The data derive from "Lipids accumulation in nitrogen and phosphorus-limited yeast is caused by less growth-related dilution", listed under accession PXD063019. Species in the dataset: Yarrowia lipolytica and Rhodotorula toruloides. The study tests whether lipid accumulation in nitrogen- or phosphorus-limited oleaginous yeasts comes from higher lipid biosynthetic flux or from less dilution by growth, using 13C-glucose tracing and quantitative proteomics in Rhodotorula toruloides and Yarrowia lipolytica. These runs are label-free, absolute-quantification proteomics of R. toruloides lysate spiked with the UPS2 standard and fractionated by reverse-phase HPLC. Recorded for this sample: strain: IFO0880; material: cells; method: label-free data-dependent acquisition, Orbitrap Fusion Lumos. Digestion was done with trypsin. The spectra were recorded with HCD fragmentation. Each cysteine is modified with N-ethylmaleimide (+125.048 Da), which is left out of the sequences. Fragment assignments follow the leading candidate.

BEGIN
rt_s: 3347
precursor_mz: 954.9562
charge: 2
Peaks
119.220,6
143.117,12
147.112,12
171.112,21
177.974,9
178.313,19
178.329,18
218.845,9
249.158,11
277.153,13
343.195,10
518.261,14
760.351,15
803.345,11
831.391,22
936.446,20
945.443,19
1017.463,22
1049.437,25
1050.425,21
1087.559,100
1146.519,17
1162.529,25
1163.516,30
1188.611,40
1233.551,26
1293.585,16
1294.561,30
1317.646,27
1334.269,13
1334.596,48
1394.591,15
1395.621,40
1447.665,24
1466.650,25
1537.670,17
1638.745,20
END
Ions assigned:
147.112: y_1
249.158: a_2
277.153: b_2
343.195: internal QLT
518.261: y_5
760.351: y_8
831.391: y_9
1017.463: y_10
1146.519: y_11
1233.551: y_12
1334.596: y_13
1447.665: y_14
Best candidate: LYGQLTSEWANGAGDQAK 99%
Error: -1.8 ppm; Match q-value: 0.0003; Stretches of unproven order: L1-Y2, G3-Q4, N11-A13, G14-A17